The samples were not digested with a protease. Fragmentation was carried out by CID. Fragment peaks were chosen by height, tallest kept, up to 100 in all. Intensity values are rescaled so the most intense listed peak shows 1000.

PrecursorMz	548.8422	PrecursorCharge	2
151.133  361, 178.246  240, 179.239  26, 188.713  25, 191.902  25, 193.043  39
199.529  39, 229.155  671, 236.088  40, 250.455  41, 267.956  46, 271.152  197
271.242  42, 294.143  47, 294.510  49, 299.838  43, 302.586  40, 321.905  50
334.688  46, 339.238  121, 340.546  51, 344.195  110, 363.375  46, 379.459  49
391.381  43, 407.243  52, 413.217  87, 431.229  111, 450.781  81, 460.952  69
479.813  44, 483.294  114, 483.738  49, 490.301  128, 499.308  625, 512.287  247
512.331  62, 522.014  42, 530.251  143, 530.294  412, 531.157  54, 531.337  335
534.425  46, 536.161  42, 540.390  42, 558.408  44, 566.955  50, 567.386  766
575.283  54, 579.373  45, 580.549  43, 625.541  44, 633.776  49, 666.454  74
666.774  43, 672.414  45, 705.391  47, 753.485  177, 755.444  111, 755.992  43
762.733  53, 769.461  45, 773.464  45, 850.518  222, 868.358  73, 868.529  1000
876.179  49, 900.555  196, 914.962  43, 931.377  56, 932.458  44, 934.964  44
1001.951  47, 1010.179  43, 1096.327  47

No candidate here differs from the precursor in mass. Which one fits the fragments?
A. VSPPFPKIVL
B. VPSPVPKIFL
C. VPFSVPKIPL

C, VPFSVPKIPL. Matched b and y ions per candidate: 2 for A, 4 for B and 13 for C.

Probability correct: 0.99
Annotation:
- y2, 229.155
- internal PKI, 339.238
- b3, 344.195
- b4-H2O, 413.217
- b4, 431.229
- y8++, 450.781
- b9++, 483.294
- y9-H2O++, 490.301
- y9++, 499.308
- b5-H2O, 512.287
- b5, 530.294
- y5, 567.386
- y6, 666.454
- y7, 753.485
- b7, 755.444
- b8-H2O, 850.518
- b8, 868.529
- y8, 900.555